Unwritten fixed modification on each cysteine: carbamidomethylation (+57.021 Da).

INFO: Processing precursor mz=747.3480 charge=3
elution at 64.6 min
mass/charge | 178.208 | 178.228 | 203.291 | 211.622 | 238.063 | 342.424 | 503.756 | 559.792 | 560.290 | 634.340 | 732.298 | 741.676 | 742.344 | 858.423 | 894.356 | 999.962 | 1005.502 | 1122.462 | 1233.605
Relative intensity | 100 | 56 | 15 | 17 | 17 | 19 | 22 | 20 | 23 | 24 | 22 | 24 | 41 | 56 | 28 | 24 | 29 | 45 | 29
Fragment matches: 559.79 -> y8^2, 560.29 -> y8^2 iso1, 634.34 -> y4, 741.68 -> p-17^3, 858.42 -> y6, 894.36 -> b7, 1005.50 -> y7, 1122.46 -> b9, 1233.61 -> y9
Plausible peptides:
* KDDEENYLDLFSHK[+114.0429]NMK, 85%
Modifications: a diglycine remnant of ubiquitin on K14 | Mass error: +0.3 ppm | Cleavages seen: 6 of 16 | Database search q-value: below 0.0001 | Observed mass: 2239.022 Da | Residues the ladder does not order: K1-Y7, S12-H13, K14-K17

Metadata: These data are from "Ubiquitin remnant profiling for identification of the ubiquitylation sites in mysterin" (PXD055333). Sample source (organism): Homo sapiens. The study maps ubiquitylation sites in the ubiquitin ligase mysterin by ubiquitin remnant (K-ε-GG) profiling. HEK293T cells transiently expressed FLAG-tagged wild-type mysterin or its RING finger, RZ finger, ATPase, or combined mutants, or an empty mock control, each in duplicate. Sample details: strain: HEK293T; material: cells; extract: K-ε-GG ubiquitin remnant peptide enrichment. The digestion used trypsin. Acquisition details: instrument Orbitrap Fusion Lumos, fragmentation HCD.